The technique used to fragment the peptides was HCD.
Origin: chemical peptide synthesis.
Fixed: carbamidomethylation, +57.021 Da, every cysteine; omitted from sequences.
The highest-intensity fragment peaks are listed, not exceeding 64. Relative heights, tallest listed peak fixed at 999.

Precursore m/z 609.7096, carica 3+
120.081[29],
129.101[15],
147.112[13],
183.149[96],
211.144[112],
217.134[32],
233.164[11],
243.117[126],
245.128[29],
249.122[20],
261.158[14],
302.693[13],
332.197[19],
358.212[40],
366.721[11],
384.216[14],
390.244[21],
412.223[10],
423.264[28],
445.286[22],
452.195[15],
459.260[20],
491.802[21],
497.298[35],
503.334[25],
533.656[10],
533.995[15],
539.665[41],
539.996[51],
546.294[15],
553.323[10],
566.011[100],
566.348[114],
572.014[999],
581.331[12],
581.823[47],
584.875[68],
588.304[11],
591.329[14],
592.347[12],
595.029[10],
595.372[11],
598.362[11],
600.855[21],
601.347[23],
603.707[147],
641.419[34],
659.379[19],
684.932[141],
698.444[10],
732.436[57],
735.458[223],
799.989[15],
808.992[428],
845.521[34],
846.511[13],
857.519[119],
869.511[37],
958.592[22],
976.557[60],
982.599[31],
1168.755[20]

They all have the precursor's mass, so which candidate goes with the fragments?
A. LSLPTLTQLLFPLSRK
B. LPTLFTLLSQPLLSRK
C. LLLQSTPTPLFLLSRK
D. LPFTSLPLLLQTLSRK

Answer D: LPFTSLPLLLQTLSRK. b and y ions that find a matching peak: 4 for A, 6 for B, 4 for C and 21 for D.

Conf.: 0.99
Assignments: {"immonium F": 120.081, "y1-H2O": 129.101, "y1": 147.112, "a2": 183.149, "b2": 211.144, "internal PF-CO": 217.134, "internal PF": 245.128, "internal FT": 249.122, "y5++": 302.693, "b3": 358.212, "y6++": 366.721, "y3": 390.244, "y7++": 423.264, "b4": 459.260, "y4": 503.334, "y14+++": 539.665, "y14+++ iso1": 539.996, "b5": 546.294, "y15+++": 572.014, "y10++": 584.875, "p-H2O+++": 603.707, "y11++": 641.419, "b6": 659.379, "y12++": 684.932, "y6": 732.436, "y13++": 735.458, "y14-H2O++": 799.989, "y14++": 808.992, "y7": 845.521, "y15++": 857.519, "b8": 869.511, "b9": 982.599}